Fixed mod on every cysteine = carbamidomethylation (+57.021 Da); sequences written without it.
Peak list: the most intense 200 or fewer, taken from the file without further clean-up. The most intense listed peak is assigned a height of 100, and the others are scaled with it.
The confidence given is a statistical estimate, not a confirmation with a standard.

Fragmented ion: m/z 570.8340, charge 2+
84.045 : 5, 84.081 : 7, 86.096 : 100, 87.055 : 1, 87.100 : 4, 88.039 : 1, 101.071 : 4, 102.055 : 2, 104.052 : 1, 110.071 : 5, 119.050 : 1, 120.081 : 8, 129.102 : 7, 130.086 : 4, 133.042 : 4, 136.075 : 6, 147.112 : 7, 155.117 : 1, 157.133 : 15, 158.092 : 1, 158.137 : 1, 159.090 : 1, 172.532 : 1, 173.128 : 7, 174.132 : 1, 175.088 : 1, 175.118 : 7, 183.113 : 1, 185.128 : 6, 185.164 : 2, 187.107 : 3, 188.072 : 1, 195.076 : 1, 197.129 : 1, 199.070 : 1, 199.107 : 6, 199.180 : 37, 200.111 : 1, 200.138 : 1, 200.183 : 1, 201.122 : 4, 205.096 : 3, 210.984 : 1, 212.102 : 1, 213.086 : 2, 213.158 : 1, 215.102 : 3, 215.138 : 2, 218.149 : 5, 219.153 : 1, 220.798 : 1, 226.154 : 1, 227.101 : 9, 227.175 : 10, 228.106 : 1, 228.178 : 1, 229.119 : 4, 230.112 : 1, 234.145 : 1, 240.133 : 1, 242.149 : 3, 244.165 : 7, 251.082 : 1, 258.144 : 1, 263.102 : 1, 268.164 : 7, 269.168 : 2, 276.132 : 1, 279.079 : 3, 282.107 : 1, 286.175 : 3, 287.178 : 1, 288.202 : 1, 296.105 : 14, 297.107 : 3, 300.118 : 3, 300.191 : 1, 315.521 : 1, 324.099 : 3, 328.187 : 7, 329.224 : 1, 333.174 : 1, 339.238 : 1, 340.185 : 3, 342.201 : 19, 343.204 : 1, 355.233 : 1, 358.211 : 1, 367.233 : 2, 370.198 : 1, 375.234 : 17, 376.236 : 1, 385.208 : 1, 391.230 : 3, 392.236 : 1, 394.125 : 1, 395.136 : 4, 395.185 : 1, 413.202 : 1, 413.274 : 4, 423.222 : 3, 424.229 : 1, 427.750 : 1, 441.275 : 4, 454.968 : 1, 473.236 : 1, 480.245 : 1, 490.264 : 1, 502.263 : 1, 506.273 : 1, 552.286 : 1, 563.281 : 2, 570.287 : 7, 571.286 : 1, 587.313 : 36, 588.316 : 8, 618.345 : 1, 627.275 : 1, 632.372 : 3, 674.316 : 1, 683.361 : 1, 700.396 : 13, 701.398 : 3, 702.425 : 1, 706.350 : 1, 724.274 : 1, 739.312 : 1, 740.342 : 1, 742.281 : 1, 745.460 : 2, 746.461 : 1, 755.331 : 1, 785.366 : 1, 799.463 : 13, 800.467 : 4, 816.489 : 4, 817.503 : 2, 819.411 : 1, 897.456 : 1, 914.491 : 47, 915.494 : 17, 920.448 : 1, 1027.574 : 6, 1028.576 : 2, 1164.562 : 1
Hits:
  IIDVIPDSIR - 0.99
Bonds covered: 9 of 9
Measured neutral mass: 1139.653 Da
Order taken from the database: none
Identified fragments: 86.096 [immonium L/I]; 87.100 [immonium L/I isotope]; 88.039 [immonium D]; 158.092 [y1-17]; 173.128 [internal-SI-28]; 174.132 [internal-SI-28 isotope]; 175.118 [y1]; 183.113 [internal-SI-18]; 185.164 [internal-VI-28]; 187.107 [internal-DV-28]; 199.180 [a2]; 200.183 [a2 isotope]; 201.122 [internal-SI]; 213.086 [internal-PD]; 213.158 [internal-VI]; 215.102 [internal-DV]; 227.175 [b2]; 228.178 [b2 isotope]; 229.119 [internal-ID]; 282.107 [internal-PDS-18]; 288.202 [y2]; 300.118 [internal-PDS]; 328.187 [internal-IDV]; 342.201 [b3]; 343.204 [b3 isotope]; 358.211 [y3-17]; 375.234 [y3]; 376.236 [y3 isotope]; 391.230 [y7-18(2+)]; 413.202 [internal-IPDS]; 473.236 [y4-17]; 490.264 [y4]; 587.313 [y5]; 588.316 [y5 isotope]; 700.396 [y6]; 701.398 [y6 isotope]; 799.463 [y7]; 800.467 [y7 isotope]; 897.456 [y8-17]; 914.491 [y8]; 915.494 [y8 isotope]; 1027.574 [y9]; 1028.576 [y9 isotope]

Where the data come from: Material from Mytilus edulis was analysed. Sample details: material: digestive gland mitochondria; extract: phosphoprotein enrichment; treatment: hypoxia-reoxygenation (10 min anoxia, 15 min reoxygenation). The peptides come from proteins digested with trypsin. Analysis was carried out on Q Exactive.